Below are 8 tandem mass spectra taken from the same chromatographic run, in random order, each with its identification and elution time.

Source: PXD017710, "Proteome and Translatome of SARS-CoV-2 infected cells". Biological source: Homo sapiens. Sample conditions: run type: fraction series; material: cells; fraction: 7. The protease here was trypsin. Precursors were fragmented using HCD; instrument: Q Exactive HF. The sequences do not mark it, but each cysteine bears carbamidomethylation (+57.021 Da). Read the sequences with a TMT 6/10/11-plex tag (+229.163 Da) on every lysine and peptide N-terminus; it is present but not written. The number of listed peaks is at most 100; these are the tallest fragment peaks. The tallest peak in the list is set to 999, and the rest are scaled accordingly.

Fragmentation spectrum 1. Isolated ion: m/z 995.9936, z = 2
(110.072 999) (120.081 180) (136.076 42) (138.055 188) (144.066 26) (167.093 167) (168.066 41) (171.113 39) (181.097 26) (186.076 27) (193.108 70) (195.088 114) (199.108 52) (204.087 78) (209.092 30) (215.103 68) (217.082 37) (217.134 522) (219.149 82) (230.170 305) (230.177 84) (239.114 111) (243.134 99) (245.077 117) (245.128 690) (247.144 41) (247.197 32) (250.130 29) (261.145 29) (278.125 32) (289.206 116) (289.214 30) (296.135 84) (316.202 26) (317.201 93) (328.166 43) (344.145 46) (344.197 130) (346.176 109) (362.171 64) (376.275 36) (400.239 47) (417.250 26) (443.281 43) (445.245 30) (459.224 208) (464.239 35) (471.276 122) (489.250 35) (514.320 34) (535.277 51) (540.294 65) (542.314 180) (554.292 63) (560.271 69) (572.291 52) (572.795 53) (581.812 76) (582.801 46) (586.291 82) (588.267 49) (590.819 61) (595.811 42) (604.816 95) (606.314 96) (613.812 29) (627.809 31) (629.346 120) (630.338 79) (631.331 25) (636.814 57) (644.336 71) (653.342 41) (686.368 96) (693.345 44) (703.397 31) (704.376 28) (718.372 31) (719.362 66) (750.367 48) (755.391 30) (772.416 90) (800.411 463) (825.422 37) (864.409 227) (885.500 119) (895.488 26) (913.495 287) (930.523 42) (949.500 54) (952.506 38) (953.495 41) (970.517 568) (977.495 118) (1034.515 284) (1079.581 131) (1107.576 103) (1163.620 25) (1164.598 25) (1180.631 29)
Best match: SM(ox)AASGNLGHTPFVDEL 99%
What each peak is:
mz,ion
110.072,immonium H
120.081,immonium F
230.170,tag ion
243.134,y(2)-18
261.145,y(2)
278.125,internal-GHT-18
289.206,a(1)
296.135,internal-GHT
317.201,b(1)
328.166,internal-TPF-18
344.145,internal-VDE
344.197,internal-PFV
346.176,internal-TPF
362.171,internal-FVD
400.239,b(2)-64
445.245,internal-TPFV
459.224,internal-PFVD
464.239,b(2)
471.276,b(3)-64
535.277,b(3)
542.314,b(4)-64
586.291,b(10)^2
588.267,internal-PFVDE
606.314,b(4)
627.809,b(11)-18^2
629.346,b(5)-64
636.814,b(11)^2
686.368,b(6)-64
693.345,b(5)
719.362,y(6)
750.367,b(6)
800.411,b(7)-64
864.409,b(7)
913.495,b(8)-64
949.500,a(8)
970.517,b(9)-64
977.495,b(8)
1034.515,b(9)
1107.576,b(10)-64
Retention time: 85.8 min

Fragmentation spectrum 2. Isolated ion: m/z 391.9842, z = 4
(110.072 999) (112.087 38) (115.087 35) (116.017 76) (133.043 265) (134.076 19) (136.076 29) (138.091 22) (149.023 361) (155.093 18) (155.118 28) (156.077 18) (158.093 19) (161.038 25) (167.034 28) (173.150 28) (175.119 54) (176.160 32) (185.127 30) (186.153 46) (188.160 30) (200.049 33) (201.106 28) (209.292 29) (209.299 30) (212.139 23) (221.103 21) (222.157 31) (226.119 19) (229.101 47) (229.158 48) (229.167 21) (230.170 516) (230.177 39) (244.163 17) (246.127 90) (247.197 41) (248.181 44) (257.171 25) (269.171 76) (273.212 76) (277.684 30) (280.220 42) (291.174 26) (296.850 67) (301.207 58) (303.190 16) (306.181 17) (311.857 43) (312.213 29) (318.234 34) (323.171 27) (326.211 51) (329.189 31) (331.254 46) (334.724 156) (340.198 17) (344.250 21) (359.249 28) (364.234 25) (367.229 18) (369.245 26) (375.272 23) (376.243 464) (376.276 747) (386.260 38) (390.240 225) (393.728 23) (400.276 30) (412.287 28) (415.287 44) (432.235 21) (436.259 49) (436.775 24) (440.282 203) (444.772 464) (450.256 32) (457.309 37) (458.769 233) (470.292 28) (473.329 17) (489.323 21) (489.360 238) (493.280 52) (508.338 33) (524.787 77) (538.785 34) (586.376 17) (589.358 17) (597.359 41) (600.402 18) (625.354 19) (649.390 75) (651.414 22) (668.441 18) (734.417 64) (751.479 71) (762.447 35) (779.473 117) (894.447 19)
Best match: ARPPQHCLK 99%
What each peak is:
mz,ion
110.072,immonium H
112.087,immonium R-17
133.043,immonium C(cam)
226.119,internal-PQ
229.158,b(2)^2
230.170,tag ion
269.171,b(3)-17^2
273.212,a(1)
277.684,b(3)^2
301.207,b(1)
306.181,b(6)^3
323.171,internal-PPQ
326.211,b(4)^2
359.249,y(1)-17
376.276,y(1)
390.240,b(5)^2
393.728,y(4)^2
440.282,b(2)-17
450.256,b(6)-17^2
457.309,b(2)
458.769,b(6)^2
489.360,y(2)
538.785,b(7)^2
649.390,y(3)
651.414,b(4)
751.479,a(5)
762.447,b(5)-17
779.473,b(5)
Retention time: 13.1 min

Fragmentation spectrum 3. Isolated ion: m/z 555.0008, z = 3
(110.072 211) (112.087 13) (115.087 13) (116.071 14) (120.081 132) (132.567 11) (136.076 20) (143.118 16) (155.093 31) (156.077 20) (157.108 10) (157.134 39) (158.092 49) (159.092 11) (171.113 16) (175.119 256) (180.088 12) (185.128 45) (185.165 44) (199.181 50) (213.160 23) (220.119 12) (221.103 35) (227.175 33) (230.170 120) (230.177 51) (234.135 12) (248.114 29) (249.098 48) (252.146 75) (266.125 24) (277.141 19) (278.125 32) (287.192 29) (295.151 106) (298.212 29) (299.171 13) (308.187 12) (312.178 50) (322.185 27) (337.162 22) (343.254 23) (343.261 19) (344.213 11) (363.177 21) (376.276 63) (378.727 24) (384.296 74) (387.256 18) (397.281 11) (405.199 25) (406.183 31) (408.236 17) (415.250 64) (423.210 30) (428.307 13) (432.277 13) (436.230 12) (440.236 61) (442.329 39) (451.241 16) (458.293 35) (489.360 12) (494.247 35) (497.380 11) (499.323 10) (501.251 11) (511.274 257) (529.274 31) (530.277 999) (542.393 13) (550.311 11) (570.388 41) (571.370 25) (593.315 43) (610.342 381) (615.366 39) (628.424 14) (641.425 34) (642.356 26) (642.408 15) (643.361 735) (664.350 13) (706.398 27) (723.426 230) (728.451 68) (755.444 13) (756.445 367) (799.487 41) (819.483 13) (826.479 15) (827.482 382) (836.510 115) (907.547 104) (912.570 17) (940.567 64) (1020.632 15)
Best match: GQDLLALIVAQHR 99%
What each peak is:
mz,ion
110.072,immonium H
112.087,immonium R-17
143.118,internal-VA-28
157.108,y(1)-18
157.134,internal-LA-28
158.092,y(1)-17
171.113,internal-VA
175.119,y(1)
185.128,internal-LA
185.165,internal-IV-28
199.181,internal-LL-28
213.160,internal-IV
227.175,internal-LL
230.170,tag ion
266.125,internal-QH
287.192,b(1)
295.151,y(2)-17
298.212,internal-LLA
299.171,internal-VAQ
312.178,y(2)
337.162,internal-AQH
387.256,a(2)
397.281,internal-ALIV
415.250,b(2)
423.210,y(3)-17
436.230,internal-VAQH
440.236,y(3)
494.247,y(4)-17
511.274,y(4)
530.277,b(3)
593.315,y(5)-17
610.342,y(5)
615.366,a(4)
643.361,b(4)
706.398,y(6)-17
723.426,y(6)
728.451,a(5)
756.445,b(5)
799.487,a(6)
819.483,y(7)-17
827.482,b(6)
836.510,y(7)
907.547,y(8)
912.570,a(7)
940.567,b(7)
1020.632,y(9)
Retention time: 106.3 min

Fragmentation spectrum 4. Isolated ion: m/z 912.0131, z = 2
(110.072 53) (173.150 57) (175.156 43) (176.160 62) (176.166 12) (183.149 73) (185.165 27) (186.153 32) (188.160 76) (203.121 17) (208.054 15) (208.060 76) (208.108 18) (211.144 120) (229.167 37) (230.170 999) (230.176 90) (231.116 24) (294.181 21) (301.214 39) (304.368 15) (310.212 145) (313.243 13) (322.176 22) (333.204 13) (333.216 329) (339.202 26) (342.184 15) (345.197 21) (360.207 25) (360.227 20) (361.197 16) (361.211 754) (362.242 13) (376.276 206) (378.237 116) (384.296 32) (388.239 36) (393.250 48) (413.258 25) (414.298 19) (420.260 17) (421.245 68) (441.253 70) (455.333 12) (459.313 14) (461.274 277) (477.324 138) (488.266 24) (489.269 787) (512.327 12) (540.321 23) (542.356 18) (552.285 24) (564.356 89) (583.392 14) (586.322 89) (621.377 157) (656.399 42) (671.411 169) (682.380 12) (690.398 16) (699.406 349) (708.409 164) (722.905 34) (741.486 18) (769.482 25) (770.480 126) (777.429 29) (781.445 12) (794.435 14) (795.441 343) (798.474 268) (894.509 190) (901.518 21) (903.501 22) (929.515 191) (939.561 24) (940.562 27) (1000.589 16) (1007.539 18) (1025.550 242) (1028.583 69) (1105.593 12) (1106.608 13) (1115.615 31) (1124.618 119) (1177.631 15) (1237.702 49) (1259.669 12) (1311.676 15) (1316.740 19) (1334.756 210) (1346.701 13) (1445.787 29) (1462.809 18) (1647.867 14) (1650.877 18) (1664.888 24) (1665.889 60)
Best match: MQPLVMVSSGSTK 99%
What each peak is:
mz,ion
183.149,internal-PL-28
203.121,internal-VM-28
211.144,internal-PL
230.170,tag ion
231.116,internal-VM
310.212,internal-PLV
333.216,a(1)
339.202,internal-QPL
361.211,b(1)
376.276,y(1)
441.253,internal-PLVM
459.313,y(2)-18
461.274,a(2)
477.324,y(2)
489.269,b(2)
540.321,internal-PLVMV
564.356,y(3)
586.322,b(3)
621.377,y(4)
671.411,a(4)
682.380,b(4)-17
690.398,y(5)-18
699.406,b(4)
708.409,y(5)
722.905,y(12)-18^2
770.480,a(5)
777.429,y(6)-18
781.445,b(5)-17
795.441,y(6)
798.474,b(5)
894.509,y(7)
901.518,a(6)
903.501,prec-17^2
929.515,b(6)
1000.589,a(7)
1007.539,y(8)-18
1025.550,y(8)
1028.583,b(7)
1106.608,y(9)-18
1115.615,b(8)
1124.618,y(9)
1237.702,y(10)
1259.669,b(10)
1316.740,y(11)-18
1334.756,y(11)
1346.701,b(11)
1445.787,y(12)-17
1462.809,y(12)
Retention time: 83.7 min

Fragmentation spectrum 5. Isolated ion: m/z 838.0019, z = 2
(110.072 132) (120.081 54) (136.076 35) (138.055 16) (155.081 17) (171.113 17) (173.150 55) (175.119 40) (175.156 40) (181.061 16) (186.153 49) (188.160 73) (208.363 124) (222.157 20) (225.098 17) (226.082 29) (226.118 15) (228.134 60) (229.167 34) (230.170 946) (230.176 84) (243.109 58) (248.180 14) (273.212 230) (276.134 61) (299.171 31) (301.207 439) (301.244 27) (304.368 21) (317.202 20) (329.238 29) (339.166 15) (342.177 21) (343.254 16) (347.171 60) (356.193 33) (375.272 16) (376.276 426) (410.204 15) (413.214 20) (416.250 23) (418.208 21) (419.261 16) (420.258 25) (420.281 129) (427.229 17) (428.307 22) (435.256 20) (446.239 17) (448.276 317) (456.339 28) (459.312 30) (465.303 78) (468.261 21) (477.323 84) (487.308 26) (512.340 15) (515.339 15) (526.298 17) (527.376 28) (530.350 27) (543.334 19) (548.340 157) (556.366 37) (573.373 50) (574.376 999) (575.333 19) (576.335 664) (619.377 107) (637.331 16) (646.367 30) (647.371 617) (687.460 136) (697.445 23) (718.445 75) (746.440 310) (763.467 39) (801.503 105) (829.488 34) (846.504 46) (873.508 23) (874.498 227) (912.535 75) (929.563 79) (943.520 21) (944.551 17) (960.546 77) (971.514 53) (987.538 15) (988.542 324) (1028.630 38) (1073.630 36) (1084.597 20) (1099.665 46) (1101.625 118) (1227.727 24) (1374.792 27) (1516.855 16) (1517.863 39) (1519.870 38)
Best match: AFQAVQNLPTK 99%
What each peak is:
mz,ion
120.081,immonium F
171.113,internal-AV
228.134,internal-VQ
230.170,tag ion
243.109,internal-QN
273.212,a(1)
276.134,internal-FQ
299.171,internal-QAV
301.207,b(1)
342.177,internal-VQN
347.171,internal-FQA
356.193,internal-QNL
376.276,y(1)
413.214,internal-AVQN
420.281,a(2)
427.229,internal-QAVQ
446.239,internal-FQAV
448.276,b(2)
459.312,y(2)-18
477.323,y(2)
548.340,a(3)
556.366,y(3)-18
574.376,y(3)
576.335,b(3)
619.377,a(4)
647.371,b(4)
687.460,y(4)
718.445,a(5)
746.440,b(5)
801.503,y(5)
829.488,prec-17^2
846.504,a(6)
874.498,b(6)
912.535,y(6)-17
929.563,y(6)
960.546,a(7)
971.514,b(7)-17
988.542,b(7)
1028.630,y(7)
1073.630,a(8)
1084.597,b(8)-17
1099.665,y(8)
1101.625,b(8)
1227.727,y(9)
1374.792,y(10)
Retention time: 76.4 min

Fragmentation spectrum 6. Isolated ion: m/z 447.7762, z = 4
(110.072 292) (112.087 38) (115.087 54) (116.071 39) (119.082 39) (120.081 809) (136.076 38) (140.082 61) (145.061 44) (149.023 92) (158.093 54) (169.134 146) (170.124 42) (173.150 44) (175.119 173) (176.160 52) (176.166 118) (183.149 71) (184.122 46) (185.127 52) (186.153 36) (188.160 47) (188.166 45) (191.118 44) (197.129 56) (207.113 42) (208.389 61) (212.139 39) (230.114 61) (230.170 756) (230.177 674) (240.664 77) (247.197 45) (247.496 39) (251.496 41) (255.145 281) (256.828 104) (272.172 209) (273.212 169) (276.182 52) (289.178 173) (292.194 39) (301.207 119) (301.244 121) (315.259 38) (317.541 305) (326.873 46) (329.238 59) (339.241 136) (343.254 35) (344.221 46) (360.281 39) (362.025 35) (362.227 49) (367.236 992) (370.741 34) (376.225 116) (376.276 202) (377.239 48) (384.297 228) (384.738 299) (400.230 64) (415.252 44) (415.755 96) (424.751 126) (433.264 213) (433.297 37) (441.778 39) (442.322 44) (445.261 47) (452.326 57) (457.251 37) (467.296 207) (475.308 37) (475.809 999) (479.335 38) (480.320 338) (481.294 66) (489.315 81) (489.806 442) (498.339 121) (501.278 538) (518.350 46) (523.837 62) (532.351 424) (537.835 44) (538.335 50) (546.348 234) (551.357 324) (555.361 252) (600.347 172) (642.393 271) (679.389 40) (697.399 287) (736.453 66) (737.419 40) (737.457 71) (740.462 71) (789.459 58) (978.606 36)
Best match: RRPEPIIPVTQPR 99%
What each peak is:
mz,ion
112.087,immonium R-17
158.093,y(1)-17
175.119,y(1)
230.170,tag ion
255.145,y(2)-17
256.828,b(4)^3
272.172,y(2)
289.178,b(5)^3
326.873,b(6)^3
376.225,b(4)-17^2
384.738,b(4)^2
400.230,y(3)
424.751,b(5)-17^2
433.264,b(5)^2
481.294,b(6)-17^2
489.806,b(6)^2
501.278,y(4)
537.835,b(7)-17^2
538.335,b(7)-17^2 13C
546.348,b(7)^2
600.347,y(5)
679.389,y(6)-18
697.399,y(6)
978.606,b(6)
Retention time: 31.4 min

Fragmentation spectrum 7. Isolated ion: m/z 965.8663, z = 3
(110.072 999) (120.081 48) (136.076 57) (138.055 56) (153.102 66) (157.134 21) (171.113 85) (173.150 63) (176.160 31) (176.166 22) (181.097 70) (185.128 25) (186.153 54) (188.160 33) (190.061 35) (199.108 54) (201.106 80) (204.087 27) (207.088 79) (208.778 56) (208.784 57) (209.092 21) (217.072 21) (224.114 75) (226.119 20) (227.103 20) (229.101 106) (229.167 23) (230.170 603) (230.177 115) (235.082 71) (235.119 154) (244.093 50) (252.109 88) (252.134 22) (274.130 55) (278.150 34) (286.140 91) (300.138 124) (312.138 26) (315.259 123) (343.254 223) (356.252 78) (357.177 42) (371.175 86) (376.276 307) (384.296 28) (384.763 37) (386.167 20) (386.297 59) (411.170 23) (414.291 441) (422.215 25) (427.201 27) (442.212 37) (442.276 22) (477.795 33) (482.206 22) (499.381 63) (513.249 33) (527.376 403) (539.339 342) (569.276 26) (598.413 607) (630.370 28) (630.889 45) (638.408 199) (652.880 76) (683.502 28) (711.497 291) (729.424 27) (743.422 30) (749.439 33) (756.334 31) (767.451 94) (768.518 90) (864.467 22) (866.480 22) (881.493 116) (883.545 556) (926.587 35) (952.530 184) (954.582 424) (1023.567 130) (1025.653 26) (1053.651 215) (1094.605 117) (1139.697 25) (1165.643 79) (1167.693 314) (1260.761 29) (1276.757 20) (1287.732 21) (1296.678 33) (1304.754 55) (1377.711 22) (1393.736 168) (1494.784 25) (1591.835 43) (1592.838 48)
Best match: LAIALGDAVNHPTPMAAAANEVYK 99%
What each peak is:
mz,ion
110.072,immonium H
136.076,immonium Y
157.134,internal-AI-28
171.113,internal-LG
181.097,internal-PT-18
185.128,internal-AI
199.108,internal-PT
201.106,internal-PM-28
224.114,internal-NH-28
229.101,internal-PM
230.170,tag ion
235.119,internal-HP
244.093,internal-NE
252.109,internal-NH
286.140,internal-LGD
300.138,internal-PMA
315.259,a(1)
343.254,b(1)
357.177,internal-ALGD
371.175,internal-PMAA
376.276,y(1)
386.167,internal-AANE
386.297,a(2)
414.291,b(2)
422.215,internal-AVNH
427.201,internal-PTPM
442.212,internal-PMAAA
499.381,a(3)
513.249,internal-PMAAAA
527.376,b(3)
539.339,y(2)
569.276,internal-PTPMAA
598.413,b(4)
638.408,y(3)
652.880,b(11)^2
683.502,a(5)
711.497,b(5)
743.422,b(13)-17^2
749.439,y(4)-18
767.451,y(4)
768.518,b(6)
864.467,y(5)-17
881.493,y(5)
883.545,b(7)
926.587,a(8)
952.530,y(6)
954.582,b(8)
1023.567,y(7)
1025.653,a(9)
1053.651,b(9)
1094.605,y(8)
1139.697,a(10)
1165.643,y(9)
1167.693,b(10)
1276.757,a(11)
1287.732,b(11)-17
1296.678,y(10)
1304.754,b(11)
1393.736,y(11)
1494.784,y(12)
1591.835,y(13)
1592.838,y(13) 13C
Retention time: 111.9 min

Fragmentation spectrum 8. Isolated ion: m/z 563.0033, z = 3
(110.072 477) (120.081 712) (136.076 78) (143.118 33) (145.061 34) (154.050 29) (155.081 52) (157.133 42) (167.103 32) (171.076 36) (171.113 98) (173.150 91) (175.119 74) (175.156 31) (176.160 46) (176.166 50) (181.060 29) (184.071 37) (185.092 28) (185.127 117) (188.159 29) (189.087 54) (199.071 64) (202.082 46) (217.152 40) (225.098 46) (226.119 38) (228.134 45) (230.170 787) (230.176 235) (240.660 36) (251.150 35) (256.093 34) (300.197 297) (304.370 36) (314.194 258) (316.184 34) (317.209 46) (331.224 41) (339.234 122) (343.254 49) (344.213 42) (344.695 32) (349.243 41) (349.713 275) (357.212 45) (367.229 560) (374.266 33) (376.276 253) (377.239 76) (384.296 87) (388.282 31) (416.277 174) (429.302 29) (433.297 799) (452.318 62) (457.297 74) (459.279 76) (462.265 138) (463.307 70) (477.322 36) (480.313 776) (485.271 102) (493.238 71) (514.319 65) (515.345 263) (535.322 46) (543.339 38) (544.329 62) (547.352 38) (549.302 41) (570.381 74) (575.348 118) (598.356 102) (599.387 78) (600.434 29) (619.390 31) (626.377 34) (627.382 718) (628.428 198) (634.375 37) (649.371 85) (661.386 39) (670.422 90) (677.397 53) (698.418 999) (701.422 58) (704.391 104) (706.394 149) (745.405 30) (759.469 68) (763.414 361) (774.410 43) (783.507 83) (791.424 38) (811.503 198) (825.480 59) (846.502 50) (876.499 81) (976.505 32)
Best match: HLFAILGGSEGK 99%
What each peak is:
mz,ion
110.072,immonium H
120.081,immonium F
143.118,internal-LG-28
145.061,internal-GS
157.133,internal-AI-28
171.113,internal-LG
184.071,internal-GGS-18
185.127,internal-AI
202.082,internal-GGS
217.152,y(2)^2
228.134,internal-LGG
230.170,tag ion
240.660,b(2)^2
314.194,b(3)^2
316.184,y(4)-18^2
339.234,a(1)
344.695,y(5)-18^2
349.713,b(4)^2
367.229,b(1)
376.276,y(1)
433.297,y(2)
452.318,a(2)
480.313,b(2)
544.329,y(3)-18
599.387,a(3)
627.382,b(3)
649.371,y(4)
670.422,a(4)
698.418,b(4)
706.394,y(5)
745.405,y(6)-18
763.414,y(6)
783.507,a(5)
811.503,b(5)
876.499,y(7)
Retention time: 84.0 min